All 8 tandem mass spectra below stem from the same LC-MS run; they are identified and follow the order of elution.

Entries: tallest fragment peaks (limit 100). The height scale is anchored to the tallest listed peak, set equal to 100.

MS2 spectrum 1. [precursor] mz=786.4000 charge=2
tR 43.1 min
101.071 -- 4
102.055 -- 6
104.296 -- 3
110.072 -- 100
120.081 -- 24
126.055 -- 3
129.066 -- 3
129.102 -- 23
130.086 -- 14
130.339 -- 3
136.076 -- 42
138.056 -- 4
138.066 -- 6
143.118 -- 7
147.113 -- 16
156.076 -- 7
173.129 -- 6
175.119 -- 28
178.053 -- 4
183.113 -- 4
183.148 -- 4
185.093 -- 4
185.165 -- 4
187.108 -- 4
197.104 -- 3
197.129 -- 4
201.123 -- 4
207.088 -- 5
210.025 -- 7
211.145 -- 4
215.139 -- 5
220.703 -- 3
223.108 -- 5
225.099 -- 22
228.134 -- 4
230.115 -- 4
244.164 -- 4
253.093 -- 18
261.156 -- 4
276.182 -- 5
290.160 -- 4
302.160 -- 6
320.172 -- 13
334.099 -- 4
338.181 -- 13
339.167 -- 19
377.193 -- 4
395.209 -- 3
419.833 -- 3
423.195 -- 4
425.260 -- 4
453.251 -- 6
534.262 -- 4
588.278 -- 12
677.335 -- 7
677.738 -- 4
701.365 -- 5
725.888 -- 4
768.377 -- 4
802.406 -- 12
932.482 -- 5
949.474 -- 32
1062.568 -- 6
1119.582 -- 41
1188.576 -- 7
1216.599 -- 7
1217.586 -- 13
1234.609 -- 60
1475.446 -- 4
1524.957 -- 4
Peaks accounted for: 175.119: y1 +R, 588.278: y4 +YSY, 701.365: y5 +L, 802.406: y6 +T, 949.474: y7 +F, 1062.568: y8 +I, 1119.582: y9 +G, 201.123: b2 +LS, 338.181: b3 +H, 1234.609: b11, 677.335: y11-H2O++, 183.113: b2-H2O, 320.172: b3-H2O, 1216.599: b11-H2O, 1217.586: b11-NH3, 173.129: a2, 197.104: internal SH-CO, 197.129: internal TL-H2O, 207.088: internal SH-H2O, 215.139: internal TL, 225.099: internal SH, 253.093: internal HN[+0.9840], 423.195: internal HN[+0.9840]GI, 110.072: imm. H, 120.081: imm. F, 136.076: imm. Y
Possible sequences:
1. LSHN[+0.9840]GIFTLYSYR: almost certain, 99%
Chemical formula: C73H106N18O21
Calculated mass: 1570.7780 Da
Precursor mass error: +4.7 ppm
Matched intensity: 66%
Protein match: Presequence protease, mitochondrial (PITRM1, Q5JRX3)

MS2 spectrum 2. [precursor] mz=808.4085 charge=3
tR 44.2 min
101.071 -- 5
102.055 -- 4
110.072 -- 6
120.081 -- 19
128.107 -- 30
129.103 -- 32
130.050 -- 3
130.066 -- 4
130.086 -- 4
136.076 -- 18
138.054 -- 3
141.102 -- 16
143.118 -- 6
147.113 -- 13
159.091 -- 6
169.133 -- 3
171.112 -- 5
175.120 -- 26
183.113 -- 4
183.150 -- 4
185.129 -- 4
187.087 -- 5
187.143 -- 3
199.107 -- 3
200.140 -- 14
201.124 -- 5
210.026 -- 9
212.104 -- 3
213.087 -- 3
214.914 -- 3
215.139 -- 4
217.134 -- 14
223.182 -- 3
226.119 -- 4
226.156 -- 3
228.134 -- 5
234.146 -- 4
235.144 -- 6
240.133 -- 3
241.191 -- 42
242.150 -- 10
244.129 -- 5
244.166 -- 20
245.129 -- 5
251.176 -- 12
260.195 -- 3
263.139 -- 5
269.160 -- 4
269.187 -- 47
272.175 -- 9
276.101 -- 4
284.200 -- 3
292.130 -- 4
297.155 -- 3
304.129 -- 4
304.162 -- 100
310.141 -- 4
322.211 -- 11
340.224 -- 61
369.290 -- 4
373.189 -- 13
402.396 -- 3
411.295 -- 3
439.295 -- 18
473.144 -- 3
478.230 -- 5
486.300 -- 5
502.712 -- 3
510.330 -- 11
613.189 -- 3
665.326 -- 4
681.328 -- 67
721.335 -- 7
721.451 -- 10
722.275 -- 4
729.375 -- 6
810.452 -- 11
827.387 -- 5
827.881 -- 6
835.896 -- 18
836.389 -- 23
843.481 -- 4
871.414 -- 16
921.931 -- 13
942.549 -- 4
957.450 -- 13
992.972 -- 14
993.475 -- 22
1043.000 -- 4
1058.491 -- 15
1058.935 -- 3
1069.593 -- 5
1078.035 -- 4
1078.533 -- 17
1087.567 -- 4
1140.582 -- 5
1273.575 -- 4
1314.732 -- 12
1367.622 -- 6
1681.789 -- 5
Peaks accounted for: 175.120: y1 +R, 304.162: y2 +E, 665.326: y5 +VFD, 681.328: y11++, 835.896: y14++ +PPD, 871.414: y15++ +A, 921.931: y16++ +T, 957.450: y17++ +A, 992.972: y18++ +A, 1078.035: y20++ +AV, 269.187: b2 +[+42.0106]-LL, 340.224: b3 +A, 439.295: b4 +V, 510.330: b5 +A, 1273.575: y10-NH3, 827.387: y14-NH3++, 251.176: b2-H2O, 322.211: b3-H2O, 128.107: a1, 241.191: a2, 411.295: a4, 143.118: internal AV-CO, 171.112: internal AV, 185.129: internal LA, 212.104: internal PN, 213.087: internal PD, 226.119: internal AAT-H2O, 242.150: internal AVA, 244.129: internal AAT, 284.200: internal LAV, 310.141: internal PPD, 478.230: internal PPDAP, 102.055: imm. E, 120.081: imm. F, 827.881: y14-NH3++ isotope, 993.475: y18++ isotope
Possible sequences:
1. [+42.0106]-LLAVAATAPPDAPNREEVFDER: almost certain, 99%
Chemical formula: C106H167N29O36
Calculated mass: 2422.2129 Da
Precursor mass error: -3.8 ppm
Matched intensity: 59%
Protein match: Vinculin (VCL, P18206)

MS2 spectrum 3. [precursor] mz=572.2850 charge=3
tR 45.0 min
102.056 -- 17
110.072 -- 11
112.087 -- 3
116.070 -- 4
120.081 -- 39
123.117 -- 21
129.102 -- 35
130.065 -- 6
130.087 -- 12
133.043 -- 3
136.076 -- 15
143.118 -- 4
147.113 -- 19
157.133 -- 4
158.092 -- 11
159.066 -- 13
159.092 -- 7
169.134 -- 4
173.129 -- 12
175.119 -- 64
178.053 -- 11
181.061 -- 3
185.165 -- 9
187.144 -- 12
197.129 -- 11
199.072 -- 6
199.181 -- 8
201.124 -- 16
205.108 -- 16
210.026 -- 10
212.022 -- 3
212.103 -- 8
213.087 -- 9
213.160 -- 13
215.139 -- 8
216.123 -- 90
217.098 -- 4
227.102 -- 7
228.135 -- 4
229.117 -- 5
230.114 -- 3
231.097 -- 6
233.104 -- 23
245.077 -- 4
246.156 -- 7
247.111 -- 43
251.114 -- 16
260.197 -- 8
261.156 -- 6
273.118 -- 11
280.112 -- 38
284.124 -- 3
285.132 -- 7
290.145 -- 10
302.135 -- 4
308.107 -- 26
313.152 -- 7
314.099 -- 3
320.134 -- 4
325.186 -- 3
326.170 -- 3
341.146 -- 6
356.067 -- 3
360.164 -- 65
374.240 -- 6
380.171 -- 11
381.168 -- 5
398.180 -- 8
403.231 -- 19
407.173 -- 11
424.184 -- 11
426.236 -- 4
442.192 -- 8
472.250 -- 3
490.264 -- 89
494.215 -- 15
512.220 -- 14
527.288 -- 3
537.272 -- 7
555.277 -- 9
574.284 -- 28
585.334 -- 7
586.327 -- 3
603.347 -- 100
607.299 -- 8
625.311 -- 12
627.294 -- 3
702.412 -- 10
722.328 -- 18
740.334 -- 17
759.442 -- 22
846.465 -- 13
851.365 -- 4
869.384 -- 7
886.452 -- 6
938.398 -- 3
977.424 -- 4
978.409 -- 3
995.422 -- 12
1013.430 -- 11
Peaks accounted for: 175.119: y1 +R, 290.145: y2 +D, 403.231: y3 +L, 490.264: y4 +S, 603.347: y5 +L, 702.412: y6 +V, 759.442: y7 +G, 846.465: y8 +S, 251.114: b2 +[+42.0106]-AH, 398.180: b3 +F, 512.220: b4 +N, 625.311: b5 +L, 740.334: b6 +D, 869.384: b7 +E, 1013.430: b9 +SG, 158.092: y1-NH3, 273.118: y2-NH3, 472.250: y4-H2O, 585.334: y5-H2O, 586.327: y5-NH3, 233.104: b2-H2O, 380.171: b3-H2O, 494.215: b4-H2O, 607.299: b5-H2O, 722.328: b6-H2O, 851.365: b7-H2O, 938.398: b8-H2O, 995.422: b9-H2O, 173.129: internal LS-CO, 185.165: internal VL-CO, 201.124: internal LS, 213.160: internal VL, 228.135: internal NL, 229.117: internal LD, 245.077: internal DE, 285.132: internal HF, 102.056: imm. E, 110.072: imm. H, 112.087: imm. R-NH3, 120.081: imm. F
Possible sequences:
1. [+42.0106]-AHFNLDESGVLSLDR: almost certain, 99%
Chemical formula: C74H115N21O26
Calculated mass: 1713.8322 Da
Precursor mass error: +0.6 ppm
Matched intensity: 49%
Protein match: Hypoxia up-regulated protein 1 (HYOU1, Q9Y4L1)

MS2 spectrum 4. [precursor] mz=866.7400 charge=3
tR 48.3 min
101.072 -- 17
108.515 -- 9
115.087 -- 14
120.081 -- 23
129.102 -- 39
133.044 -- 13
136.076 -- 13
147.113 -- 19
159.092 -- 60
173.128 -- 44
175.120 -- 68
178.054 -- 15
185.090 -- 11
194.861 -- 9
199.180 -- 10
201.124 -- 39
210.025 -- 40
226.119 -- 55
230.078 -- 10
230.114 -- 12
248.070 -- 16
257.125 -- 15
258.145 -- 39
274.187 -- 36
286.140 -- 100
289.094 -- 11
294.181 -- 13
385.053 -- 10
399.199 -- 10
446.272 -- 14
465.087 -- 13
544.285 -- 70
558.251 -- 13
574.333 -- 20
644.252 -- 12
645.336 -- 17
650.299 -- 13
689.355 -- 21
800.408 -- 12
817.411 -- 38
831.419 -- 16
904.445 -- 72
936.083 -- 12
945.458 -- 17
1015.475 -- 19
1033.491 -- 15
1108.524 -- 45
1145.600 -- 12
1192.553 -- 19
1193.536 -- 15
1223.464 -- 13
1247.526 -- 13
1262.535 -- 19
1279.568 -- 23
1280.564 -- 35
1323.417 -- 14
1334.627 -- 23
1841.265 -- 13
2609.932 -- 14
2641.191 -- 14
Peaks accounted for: 175.120: y1 +R, 274.187: y2 +V, 446.272: y4 +TA, 574.333: y5 +Q, 689.355: y6 +D, 817.411: y7 +Q, 904.445: y8 +S, 1192.553: y10 +C[+57.0215]Q, 1279.568: y11 +S, 286.140: b3 +DGL, 1015.475: y9-NH3, 1262.535: y11-NH3, 258.145: a3, 257.125: internal GAQ, 101.072: imm. Q, 120.081: imm. F, 133.044: imm. C(cam), 159.092: imm. W, 1280.564: y11 isotope
Possible sequences:
1. DGLVGAQFWSASVSC[+57.0215]QSQDQTAVR at M+1: highly likely, 90%
Chemical formula: C109H169N33O39S
Calculated mass: 2596.1976 Da
Matched intensity: 46%
Protein match: Dipeptidase 3 (DPEP3, Q9H4B8)

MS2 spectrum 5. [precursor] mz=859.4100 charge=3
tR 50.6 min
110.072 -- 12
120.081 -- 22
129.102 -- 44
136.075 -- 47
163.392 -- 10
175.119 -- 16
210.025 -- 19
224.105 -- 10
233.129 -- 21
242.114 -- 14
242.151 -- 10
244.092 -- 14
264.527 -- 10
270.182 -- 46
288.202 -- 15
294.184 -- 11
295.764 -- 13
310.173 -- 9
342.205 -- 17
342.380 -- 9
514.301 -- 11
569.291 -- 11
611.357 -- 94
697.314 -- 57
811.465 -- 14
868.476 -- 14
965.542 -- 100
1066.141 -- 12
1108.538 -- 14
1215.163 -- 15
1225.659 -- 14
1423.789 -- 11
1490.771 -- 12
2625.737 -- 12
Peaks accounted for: 175.119: y1 +R, 288.202: y2 +L, 514.301: y4 +PE, 611.357: y5 +P, 811.465: y7 +SL, 868.476: y8 +G, 965.542: y9 +P, 1225.659: y11 +PY, 697.314: b6, 224.105: internal PGS-H2O, 242.114: internal PGS, 242.151: internal LQ, 244.092: internal NE, 136.075: imm. Y
Possible sequences:
1. [-17.0265]-QTLQNEYSSTDTPYPGSLPPELR: highly likely, 90%
Chemical formula: C113H170N28O41
Calculated mass: 2575.2078 Da
Precursor mass error: +0.1 ppm
Matched intensity: 56%

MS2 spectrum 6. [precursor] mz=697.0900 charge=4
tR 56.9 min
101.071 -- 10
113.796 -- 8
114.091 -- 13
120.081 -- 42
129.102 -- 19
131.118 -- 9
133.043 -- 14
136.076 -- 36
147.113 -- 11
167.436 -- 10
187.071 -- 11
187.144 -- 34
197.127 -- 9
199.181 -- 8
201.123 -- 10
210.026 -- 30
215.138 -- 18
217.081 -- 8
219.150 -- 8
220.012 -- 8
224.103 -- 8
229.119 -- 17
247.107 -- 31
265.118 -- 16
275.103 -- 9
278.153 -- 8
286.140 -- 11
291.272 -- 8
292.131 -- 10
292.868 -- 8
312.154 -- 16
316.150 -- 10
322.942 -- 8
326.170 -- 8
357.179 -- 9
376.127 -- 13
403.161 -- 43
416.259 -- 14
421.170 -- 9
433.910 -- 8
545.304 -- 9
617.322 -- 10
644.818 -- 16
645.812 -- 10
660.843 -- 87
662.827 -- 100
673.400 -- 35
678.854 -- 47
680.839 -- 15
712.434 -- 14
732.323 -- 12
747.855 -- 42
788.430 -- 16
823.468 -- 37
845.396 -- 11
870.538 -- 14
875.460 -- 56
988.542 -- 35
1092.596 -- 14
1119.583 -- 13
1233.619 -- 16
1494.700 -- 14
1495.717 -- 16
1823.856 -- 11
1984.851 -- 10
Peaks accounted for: 416.259: y3 +QLR, 545.304: y4 +E, 673.400: y5 +K, 788.430: y6 +D, 875.460: y7 +S, 988.542: y8 +L, 1119.583: y9 +M, 1233.619: y10 +N, 617.322: y10++, 1494.700: y12 +C[+57.0215]T, 747.855: y12++, 1823.856: y15 +DTL, 421.170: b3 +EYQ, 275.103: b2-H2O, 403.161: b3-H2O, 732.323: b6-H2O, 845.396: b7-H2O, 265.118: a2, 316.150: internal VDT, 357.179: internal QVE, 376.127: internal C[+57.0215]TN, 101.071: imm. Q, 133.043: imm. C(cam), 136.076: imm. Y
Possible sequences:
1. EYQVETIVDTLC[+57.0215]TNMLSDKEQLR: almost certain, 99%
Chemical formula: C117H193N31O43S2
Calculated mass: 2784.3310 Da
Precursor mass error: -0.0 ppm
Matched intensity: 37%
Protein match: Cullin-associated NEDD8-dissociated protein 1 (CAND1, Q86VP6)

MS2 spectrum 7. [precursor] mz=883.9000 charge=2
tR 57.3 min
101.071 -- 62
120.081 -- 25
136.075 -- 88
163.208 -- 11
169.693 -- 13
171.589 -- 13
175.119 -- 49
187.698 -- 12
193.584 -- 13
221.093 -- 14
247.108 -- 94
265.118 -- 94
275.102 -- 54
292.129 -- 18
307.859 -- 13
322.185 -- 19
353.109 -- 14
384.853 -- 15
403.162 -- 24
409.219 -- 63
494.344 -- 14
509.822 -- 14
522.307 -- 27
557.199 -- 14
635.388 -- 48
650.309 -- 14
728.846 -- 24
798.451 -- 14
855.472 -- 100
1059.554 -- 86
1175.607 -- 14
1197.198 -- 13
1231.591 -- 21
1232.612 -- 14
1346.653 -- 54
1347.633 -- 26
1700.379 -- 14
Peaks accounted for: 175.119: y1 +R, 322.185: y2 +F, 409.219: y3 +S, 522.307: y4 +L, 635.388: y5 +L, 798.451: y6 +Y, 855.472: y7 +G, 1059.554: y9 +GF, 1231.591: y11 +GD, 1346.653: y12 +N[+0.9840], 728.846: y13-H2O++, 275.102: b2-H2O, 403.162: b3-H2O, 265.118: a2, 221.093: internal GY, 292.129: internal YQ, 101.071: imm. Q, 120.081: imm. F, 136.075: imm. Y
Possible sequences:
1. EYQN[+0.9840]GDGFGYLLSFR: highly likely, 90%
Chemical formula: C81H111N19O26
Calculated mass: 1765.7948 Da
Precursor mass error: -5.3 ppm
Matched intensity: 73%
Protein match: Contactin-2 (CNTN2, Q02246)

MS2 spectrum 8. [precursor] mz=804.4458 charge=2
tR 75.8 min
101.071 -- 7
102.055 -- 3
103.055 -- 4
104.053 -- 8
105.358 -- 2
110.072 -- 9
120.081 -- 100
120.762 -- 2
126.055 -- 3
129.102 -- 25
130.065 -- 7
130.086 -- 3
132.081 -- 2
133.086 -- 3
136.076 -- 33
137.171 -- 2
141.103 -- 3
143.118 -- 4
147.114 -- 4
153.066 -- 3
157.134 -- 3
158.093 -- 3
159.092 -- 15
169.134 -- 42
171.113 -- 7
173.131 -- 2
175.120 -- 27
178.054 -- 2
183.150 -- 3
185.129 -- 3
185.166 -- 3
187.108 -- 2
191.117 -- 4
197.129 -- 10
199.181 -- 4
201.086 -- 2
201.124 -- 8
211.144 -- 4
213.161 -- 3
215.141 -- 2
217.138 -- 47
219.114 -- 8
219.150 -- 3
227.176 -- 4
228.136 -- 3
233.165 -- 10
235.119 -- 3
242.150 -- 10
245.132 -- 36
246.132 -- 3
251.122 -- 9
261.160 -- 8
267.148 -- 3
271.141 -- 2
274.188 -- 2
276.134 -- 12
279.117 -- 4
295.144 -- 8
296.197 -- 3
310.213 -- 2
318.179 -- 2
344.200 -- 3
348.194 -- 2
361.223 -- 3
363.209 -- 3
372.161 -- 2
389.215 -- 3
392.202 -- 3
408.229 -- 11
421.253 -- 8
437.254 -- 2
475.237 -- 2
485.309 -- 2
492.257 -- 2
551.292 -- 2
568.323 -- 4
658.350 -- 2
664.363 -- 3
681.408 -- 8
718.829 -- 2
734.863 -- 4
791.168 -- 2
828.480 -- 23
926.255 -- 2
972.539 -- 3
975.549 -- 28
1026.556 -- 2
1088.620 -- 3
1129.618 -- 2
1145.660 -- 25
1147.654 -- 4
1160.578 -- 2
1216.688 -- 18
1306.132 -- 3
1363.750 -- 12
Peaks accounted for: 175.120: y1 +R, 274.188: y2 +V, 421.253: y3 +F, 568.323: y4 +F, 681.408: y5 +L, 828.480: y6 +F, 975.549: y7 +F, 1088.620: y8 +L, 1145.660: y9 +G, 1216.688: y10 +A, 1363.750: y11 +F, 245.132: b2 +LM, 392.202: b3 +F, 158.093: y1-NH3, 551.292: y4-NH3, 217.138: a2, 143.118: internal GL-CO, 171.113: internal GL, 191.117: internal FA-CO, 219.114: internal FA, 233.165: internal LF-CO, 242.150: internal AGL, 251.122: internal MF-CO, 261.160: internal LF, 267.148: internal FF-CO, 276.134: internal FAG, 279.117: internal MF, 295.144: internal FF, 318.179: internal GLF, 408.229: internal LFF, 104.053: imm. M, 120.081: imm. F
Possible sequences:
1. LMFAGLFFLFFVR: almost certain, 99%
Chemical formula: C84H118N16O14S
Calculated mass: 1606.8734 Da
Precursor mass error: +2.3 ppm
Matched intensity: 60%
Protein match: Saccharopine dehydrogenase-like oxidoreductase (SCCPDH, Q8NBX0)

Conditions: The analysed material came from Homo sapiens. Recorded for this sample: material: ejaculated spermatozoa. Protein cleavage by trypsin. Ions fragmented via HCD.